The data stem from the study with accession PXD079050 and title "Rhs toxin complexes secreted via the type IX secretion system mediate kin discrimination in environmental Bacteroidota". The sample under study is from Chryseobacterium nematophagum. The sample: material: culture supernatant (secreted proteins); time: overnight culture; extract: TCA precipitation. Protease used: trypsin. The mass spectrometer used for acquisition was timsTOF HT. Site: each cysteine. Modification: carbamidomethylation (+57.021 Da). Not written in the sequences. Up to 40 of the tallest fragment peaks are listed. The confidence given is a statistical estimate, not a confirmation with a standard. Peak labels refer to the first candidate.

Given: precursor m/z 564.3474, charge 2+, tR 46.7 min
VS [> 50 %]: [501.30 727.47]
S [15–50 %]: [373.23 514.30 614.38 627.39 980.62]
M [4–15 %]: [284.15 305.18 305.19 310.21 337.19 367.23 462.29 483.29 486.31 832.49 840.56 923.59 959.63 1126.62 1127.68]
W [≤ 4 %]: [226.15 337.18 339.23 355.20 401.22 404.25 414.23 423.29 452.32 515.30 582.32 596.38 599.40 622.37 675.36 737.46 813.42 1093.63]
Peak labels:
404.25,y4
501.30,y5
627.39,b5
483.29,y5-H2O
1127.68,prec
Assignment: (ac)-MILKVPGSLK
Reliability: toss-up